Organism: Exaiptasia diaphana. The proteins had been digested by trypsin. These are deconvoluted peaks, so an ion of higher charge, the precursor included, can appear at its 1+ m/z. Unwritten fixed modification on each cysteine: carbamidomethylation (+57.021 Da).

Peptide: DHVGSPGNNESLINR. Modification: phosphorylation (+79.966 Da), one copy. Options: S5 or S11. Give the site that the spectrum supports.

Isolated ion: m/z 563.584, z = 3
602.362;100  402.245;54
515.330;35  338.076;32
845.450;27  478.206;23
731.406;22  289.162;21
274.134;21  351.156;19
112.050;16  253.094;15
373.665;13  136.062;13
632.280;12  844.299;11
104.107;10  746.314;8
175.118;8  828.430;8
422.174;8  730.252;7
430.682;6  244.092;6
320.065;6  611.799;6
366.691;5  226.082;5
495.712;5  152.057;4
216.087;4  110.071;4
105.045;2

Ion evidence (y5+ at 602.362, y6+ at 731.406 and y7+ at 845.450) fits S5, not S11. Site assignment: S5 (DHVGS[Phospho]PGNNESLINR).

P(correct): 99%
Peaks accounted for:
ion	m/z
immonium H	110.071
y1+	175.118
int. NE-H2O	226.082
int. NE	244.092
b2+	253.094
y2+	289.162
b8-H3PO4++	373.665
y3+	402.245
b9-H3PO4++	430.682
b5-H3PO4+	478.206
y4+	515.330
y5+	602.362
b7-H3PO4+	632.280
b7+	730.252
y6+	731.406
b8-H3PO4+	746.314
y7-NH3+	828.430
b8+	844.299
y7+	845.450